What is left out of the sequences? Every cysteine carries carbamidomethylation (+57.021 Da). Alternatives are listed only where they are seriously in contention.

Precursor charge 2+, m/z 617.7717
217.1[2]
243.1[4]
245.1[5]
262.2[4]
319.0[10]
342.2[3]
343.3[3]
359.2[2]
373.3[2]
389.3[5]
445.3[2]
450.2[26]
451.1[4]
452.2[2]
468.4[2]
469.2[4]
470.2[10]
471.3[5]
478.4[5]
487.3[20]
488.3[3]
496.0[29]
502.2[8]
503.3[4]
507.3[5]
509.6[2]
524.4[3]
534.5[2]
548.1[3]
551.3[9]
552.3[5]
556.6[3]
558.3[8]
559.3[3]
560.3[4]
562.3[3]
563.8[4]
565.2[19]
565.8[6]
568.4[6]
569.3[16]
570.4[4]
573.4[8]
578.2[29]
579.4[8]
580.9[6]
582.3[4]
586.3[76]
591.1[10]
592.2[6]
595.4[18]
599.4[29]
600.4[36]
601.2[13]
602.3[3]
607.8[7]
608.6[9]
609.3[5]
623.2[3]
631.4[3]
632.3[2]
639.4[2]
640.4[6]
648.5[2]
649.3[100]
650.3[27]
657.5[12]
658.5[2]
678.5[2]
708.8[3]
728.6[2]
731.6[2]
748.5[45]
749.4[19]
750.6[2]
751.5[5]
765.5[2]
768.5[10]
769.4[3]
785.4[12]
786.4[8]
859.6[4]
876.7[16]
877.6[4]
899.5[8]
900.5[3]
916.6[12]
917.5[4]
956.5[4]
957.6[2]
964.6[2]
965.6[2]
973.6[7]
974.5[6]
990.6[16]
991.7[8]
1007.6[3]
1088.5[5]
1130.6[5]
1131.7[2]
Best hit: DENQVAQMGDK (0.99)
Mods: none; Explained intensity: 63%; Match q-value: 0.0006; Source protein: Small ribosomal subunit protein uS17 (rpsQ, Q6MSN4); Location: 49-59; Neutral mass: 1233.529 Da
Peaks accounted for: a2 217.1, y2 262.2, y3 319.0, b3-NH3 342.2, b3 359.2, y4 450.2, y4 M+1 451.1, b4-H2O 469.2, b4-NH3 470.2, b4 487.3, b4 M+1 488.3, y9++ 496.0, a5 558.3, b5-H2O 568.4, b5-NH3 569.3, b5-NH3 M+1 570.4, y5 578.2, y5 M+1 579.4, b5 586.3, y6-H2O 631.4, b6-H2O 639.4, b6-NH3 640.4, y6 649.3, y6 M+1 650.3, b6 657.5, b6 M+1 658.5, y7 748.5, y7 M+1 749.4, b7-NH3 768.5, b7-NH3 M+1 769.4, b7 785.4, b7 M+1 786.4, y8 876.7, y8 M+1 877.6, b8 916.6, b8 M+1 917.5, b9-NH3 956.5, b9-NH3 M+1 957.6, y9 990.6, y9 M+1 991.7, b10 1088.5

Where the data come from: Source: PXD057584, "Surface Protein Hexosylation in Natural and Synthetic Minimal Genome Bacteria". The study's record names Mycoplasmoides genitalium G37 and Mycoplasma mycoides subsp. capri str. GM12. The study tests whether the surface protein hexosylation system, which uses hexoses cleaved from exogenous oligosaccharides, is conserved in minimal-genome mycoplasmas, including the synthetic minimal bacterium JCVI-Syn3A. Membrane-enriched proteins were digested and analysed by LC-MS/MS to find hexosylated peptides and sites. Proteins were cut into peptides with trypsin. What were the spectra measured on? LTQ Orbitrap Velos Pro. Fragments were measured at unit resolution, so match them within 0.5 m/z.